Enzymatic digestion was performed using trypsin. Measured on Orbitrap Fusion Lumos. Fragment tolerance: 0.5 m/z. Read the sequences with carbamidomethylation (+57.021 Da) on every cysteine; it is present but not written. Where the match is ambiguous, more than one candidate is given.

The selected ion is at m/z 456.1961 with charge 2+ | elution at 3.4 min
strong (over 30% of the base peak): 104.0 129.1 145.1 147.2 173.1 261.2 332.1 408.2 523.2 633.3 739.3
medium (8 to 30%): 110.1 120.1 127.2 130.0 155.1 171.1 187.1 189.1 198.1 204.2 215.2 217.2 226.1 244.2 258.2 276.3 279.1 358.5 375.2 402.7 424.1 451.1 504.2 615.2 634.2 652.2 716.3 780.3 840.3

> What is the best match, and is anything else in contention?
MM(+15.99)EEVEK - fairly high / M(+15.99)MEEVEK - very low
These differ only in where the modification sits.

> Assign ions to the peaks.
129.1 [y1-H2O] | 261.2 [b2-H2O] | 408.2 [b3] | 147.2 [y1] | 633.3 [y5] | 780.3 [y6] | 276.3 [y2] | 375.2 [y3] | 258.2 [y2-H2O] | 634.2 [y5 13C] | 279.1 [b2] | 615.2 [y5-H2O] | 504.2 [y4]

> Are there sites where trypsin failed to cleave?
No site was missed.

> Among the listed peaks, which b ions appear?
b2 and b3.

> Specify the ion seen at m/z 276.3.
The peak at m/z 276.3 is the ion y2, which here means the last 2 residues (EK), charge 1+.

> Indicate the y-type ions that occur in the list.
y1, y2, y3, y4, y5 and y6.